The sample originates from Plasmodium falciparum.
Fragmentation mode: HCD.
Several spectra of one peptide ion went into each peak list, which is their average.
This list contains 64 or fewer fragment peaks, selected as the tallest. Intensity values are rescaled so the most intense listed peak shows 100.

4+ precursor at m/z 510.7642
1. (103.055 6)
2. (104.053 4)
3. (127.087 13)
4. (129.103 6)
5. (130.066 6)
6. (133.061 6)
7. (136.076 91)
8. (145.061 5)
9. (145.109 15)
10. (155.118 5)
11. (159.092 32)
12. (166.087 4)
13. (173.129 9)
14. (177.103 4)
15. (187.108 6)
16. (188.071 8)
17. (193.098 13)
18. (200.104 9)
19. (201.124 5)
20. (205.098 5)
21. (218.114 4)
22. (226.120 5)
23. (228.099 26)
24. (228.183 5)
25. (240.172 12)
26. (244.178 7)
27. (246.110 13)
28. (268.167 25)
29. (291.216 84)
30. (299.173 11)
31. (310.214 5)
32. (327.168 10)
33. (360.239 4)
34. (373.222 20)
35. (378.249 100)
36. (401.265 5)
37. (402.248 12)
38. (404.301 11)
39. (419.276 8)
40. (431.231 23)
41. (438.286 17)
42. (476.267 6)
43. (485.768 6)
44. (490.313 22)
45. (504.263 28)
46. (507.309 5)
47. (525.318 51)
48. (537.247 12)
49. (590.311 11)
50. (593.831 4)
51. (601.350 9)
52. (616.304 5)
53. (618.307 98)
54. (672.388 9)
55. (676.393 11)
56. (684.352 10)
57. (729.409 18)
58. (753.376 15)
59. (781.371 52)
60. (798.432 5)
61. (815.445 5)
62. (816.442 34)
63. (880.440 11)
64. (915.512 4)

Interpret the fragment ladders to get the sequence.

The precursor's neutral mass is 2039.028 Da, given m/z 510.7642 and charge 4+.

From a start of water plus a proton (19.018), the y ions read from the C-terminal end:
y1 291.216: +272.198 = K(+144.10)
y2 378.249: +87.033 = S
y3 525.318: +147.069 = F
y4 672.388: +147.070 = F
y5 729.409: +57.021 = G
y6 816.442: +87.033 = S
y7 915.512: +99.070 = V
Mass difference, last y ion to MH+: 1124.52 = a gap, left open

b-ion ladder, read starting at the N-terminus, from a single proton (1.007):
b1 244.178: +243.171 = V with the terminal +144.10
b2 373.222: +129.044 = E
b3 504.263: +131.041 = M
b4 618.307: +114.044 = N
b5 781.371: +163.064 = Y
b6 880.440: +99.069 = V

Given the precursor mass, the b ion at 880.440 and the y ion at 915.512 break bonds that are 245.09 apart: a gap that fits M + N (order open)

So far the sequence reads [+144.1021]-VEMNYV[gap 245.09]VSGFFSK[+144.1021], with masses in place of the unread parts.

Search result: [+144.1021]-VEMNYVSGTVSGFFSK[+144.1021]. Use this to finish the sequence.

245.09: SGT, 245.101 by calculation
The peptide's calculated mass is 2039.028 Da.

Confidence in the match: confident, 99%
Ions assigned: 104.053 = M immonium, 136.076 = Y immonium, 145.061 = internal-SG, 145.109 = whole tag, 173.129 = internal-TV-CO, 177.103 = internal-GF-CO, 187.108 = internal-VS, 201.124 = internal-TV, 205.098 = internal-GF, 228.099 = internal-SGT-H2O, 244.178 = b1, 246.110 = internal-SGT, 291.216 = y1, 360.239 = y2-H2O, 373.222 = b2, 378.249 = y2, 476.267 = a3, 504.263 = b3, 507.309 = y3-H2O, 525.318 = y3, 590.311 = a4, 618.307 = b4, 672.388 = y4, 729.409 = y5, 753.376 = a5, 781.371 = b5, 798.432 = y6-H2O, 816.442 = y6, 880.440 = b6, 915.512 = y7